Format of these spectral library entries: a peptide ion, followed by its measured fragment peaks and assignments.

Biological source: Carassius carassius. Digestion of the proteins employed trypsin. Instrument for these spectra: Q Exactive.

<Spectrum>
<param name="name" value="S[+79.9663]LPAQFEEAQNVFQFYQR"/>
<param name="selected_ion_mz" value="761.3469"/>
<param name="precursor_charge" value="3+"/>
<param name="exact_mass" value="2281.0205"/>
<mass>155.12 162.55 171.09 175.12 280.17 286.15 297.16 303.18 351.20 418.80 466.24 479.26 546.99 557.76 589.80 613.31 626.33 650.19 675.42 695.37 702.31 717.50 741.37 743.86 744.34 755.37 773.35 794.92 853.23 876.42 881.34 884.41 888.44 940.99 987.50 1095.55 1101.55 1102.53 1103.55 1229.08</mass>
<y>81 31 28 70 140 32 120 37 91 40 46 86 42 41 34 324 88 38 40 48 29 28 421 35 32 37 50 42 34 38 34 58 999 117 66 71 144 61 40 41</y>
<annotation>"" "" "" "y1" "b3-H3PO4" "y2-NH3" "int PAQ" "y2" "b4-H3PO4" "" "y3" "b5-H3PO4" "" "" "" "y4" "b6-H3PO4" "" "" "" "int PAQFEE" "" "y5" "" "" "b7-H3PO4" "" "" "" "" "" "b8-H3PO4" "y6" "" "y7" "" "y8" "" "" ""</annotation>
</Spectrum>
ID confidence: 0.99

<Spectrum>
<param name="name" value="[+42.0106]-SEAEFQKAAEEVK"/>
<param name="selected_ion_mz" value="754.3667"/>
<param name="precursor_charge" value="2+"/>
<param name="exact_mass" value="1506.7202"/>
<mass>157.68 157.74 162.53 162.54 162.58 175.12 201.09 241.08 246.18 259.09 329.19 330.13 418.67 430.88 459.17 546.82 606.25 646.34 650.18 658.82 721.34 774.44 885.47 890.52 1049.56 1507.73</mass>
<y>23 19 30 43 23 28 27 120 62 47 31 177 86 32 54 59 55 67 79 45 80 167 54 59 174 999</y>
<annotation>"" "" "" "" "" "" "" "b2-H2O" "y2" "b2" "" "b3" "" "" "b4" "" "b5" "y6" "" "" "" "y7" "y8-NH3" "" "y9" "parent"</annotation>
</Spectrum>
ID confidence: 0.99